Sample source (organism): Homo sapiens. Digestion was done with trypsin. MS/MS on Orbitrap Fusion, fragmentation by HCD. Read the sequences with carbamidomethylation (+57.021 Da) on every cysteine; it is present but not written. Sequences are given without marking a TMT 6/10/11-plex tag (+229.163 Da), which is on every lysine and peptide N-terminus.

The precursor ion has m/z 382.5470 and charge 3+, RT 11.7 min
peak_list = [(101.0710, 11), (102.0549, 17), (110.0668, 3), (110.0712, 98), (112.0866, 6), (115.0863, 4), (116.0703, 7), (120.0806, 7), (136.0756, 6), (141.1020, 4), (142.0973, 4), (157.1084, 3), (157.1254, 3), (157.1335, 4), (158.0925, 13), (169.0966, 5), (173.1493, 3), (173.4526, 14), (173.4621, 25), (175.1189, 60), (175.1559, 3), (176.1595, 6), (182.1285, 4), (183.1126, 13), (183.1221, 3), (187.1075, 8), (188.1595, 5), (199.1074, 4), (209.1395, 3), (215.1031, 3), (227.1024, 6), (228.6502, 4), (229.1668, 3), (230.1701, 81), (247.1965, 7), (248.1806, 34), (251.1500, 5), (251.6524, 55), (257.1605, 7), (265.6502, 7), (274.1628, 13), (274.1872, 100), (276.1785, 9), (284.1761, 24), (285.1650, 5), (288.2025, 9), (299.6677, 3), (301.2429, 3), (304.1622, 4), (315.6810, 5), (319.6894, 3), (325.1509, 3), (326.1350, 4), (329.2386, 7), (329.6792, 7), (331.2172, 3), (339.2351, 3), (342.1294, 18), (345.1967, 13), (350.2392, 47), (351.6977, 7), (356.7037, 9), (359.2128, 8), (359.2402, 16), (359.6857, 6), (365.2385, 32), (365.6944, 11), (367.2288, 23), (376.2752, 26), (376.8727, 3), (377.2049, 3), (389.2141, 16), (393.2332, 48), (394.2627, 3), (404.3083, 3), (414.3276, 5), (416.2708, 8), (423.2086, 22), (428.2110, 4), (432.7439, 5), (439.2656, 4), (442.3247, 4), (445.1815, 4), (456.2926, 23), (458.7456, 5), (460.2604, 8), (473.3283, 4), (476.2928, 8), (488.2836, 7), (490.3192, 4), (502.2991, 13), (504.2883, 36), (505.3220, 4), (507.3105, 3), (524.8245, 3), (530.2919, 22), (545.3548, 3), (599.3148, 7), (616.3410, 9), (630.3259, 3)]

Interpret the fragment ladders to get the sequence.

From precursor m/z 382.5470 and charge 3+, the neutral mass comes to 1144.619 Da.

In the y series, reading runs from the C-terminus and begins at water plus a proton (19.018):
y1 175.1189: +156.1011 = R
y2 274.1872: +99.0683 = V
y3 389.2141: +115.0269 = D
y4 488.2836: +99.0695 = V
y5 616.3410: +128.0574 = Q
The gap from the last y ion to the whole peptide (MH+) is 529.29, which corresponds to a gap that fits H + Y, or N + W, after taking off the terminal +229.16 (order open)

b series, read from the N-terminus, starting from a proton (1.007):
b1 393.2332: +392.2259 = Y with the terminal +229.16
b2 530.2919: +137.0587 = H

matched_peptide = YHQVDVR; calculated_mass = 1144.619 Da.

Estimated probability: 0.99
Matched peaks:
- 175.1189: y1 +R
- 274.1872: y2 +V
- 389.2141: y3 +D
- 488.2836: y4 +V
- 616.3410: y5 +Q
- 377.2049: y6++ +H
- 393.2332: b1 +Y
- 530.2919: b2 +H
- 265.6502: b2++
- 329.6792: b3++ +Q
- 157.1084: y1-H2O
- 158.0925: y1-NH3
- 257.1605: y2-NH3
- 599.3148: y5-NH3
- 299.6677: y5-H2O++
- 428.2110: b5-NH3++
- 365.2385: a1
- 502.2991: a2
- 376.8727: precursor-NH3+++
- 101.0710: imm(Q)
- 110.0712: imm(H)
- 112.0866: imm(R-NH3)
- 136.0756: imm(Y)
- 230.1701: cleaved tag